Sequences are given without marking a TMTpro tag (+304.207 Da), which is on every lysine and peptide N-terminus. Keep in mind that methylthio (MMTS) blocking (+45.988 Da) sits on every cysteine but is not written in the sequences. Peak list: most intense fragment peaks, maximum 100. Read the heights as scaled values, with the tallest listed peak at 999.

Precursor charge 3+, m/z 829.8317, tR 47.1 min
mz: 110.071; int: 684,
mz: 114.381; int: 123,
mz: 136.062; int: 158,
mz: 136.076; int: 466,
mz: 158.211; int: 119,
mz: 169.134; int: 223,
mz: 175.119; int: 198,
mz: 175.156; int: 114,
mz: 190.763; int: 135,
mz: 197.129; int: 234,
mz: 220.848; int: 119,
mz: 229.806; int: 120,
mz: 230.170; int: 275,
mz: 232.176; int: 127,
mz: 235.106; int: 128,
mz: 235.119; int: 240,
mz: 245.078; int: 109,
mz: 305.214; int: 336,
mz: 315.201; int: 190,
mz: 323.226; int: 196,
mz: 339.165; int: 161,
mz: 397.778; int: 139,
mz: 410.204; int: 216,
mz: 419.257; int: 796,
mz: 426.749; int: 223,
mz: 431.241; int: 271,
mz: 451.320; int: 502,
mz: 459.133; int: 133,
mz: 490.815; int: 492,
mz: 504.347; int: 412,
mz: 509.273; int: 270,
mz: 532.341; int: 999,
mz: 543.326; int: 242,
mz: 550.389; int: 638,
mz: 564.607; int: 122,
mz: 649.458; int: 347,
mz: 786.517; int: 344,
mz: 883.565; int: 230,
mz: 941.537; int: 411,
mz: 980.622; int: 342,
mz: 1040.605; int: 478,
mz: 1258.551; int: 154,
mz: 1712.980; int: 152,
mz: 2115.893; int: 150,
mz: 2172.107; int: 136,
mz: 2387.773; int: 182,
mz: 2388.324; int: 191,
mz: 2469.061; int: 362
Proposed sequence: NLPPSGAVPVTGIPPHVVK - very strong
Mods: only the fixed ones
Formula: C103[13C]14H193N25[15N]4O29
From protein: Ras GTPase-activating protein-binding protein 1 (G3BP1, Q13283)
Position in protein: 258-276
Protein's organism: Homo sapiens
Residues the ladder does not order: P3-A7, P9-I13
Assigned peaks: 110.071 imm. H, 169.134 internal-VP-CO, 197.129 internal-VP, 235.119 internal-PH, 305.214 whole tag, 339.165 internal-PPSG, 410.204 internal-PPSGA, 419.257 b1, 431.241 internal-PPHV, 451.320 y1, 490.815 y6^2, 504.347 a2, 509.273 internal-PPSGAV, 532.341 b2, 550.389 y2, 649.458 y3, 786.517 y4, 883.565 y5, 941.537 b7, 980.622 y6, 1040.605 b8

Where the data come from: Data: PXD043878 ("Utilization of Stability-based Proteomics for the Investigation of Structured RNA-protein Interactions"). Organism(s): Homo sapiens. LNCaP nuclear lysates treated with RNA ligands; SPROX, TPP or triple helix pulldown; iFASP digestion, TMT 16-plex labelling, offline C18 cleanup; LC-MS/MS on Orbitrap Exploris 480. Conditions of this sample: strain: LNCaP; material: nuclear lysate. The sample was digested using trypsin. Spectra were acquired by HCD fragmentation; the instrument was Orbitrap Exploris 480.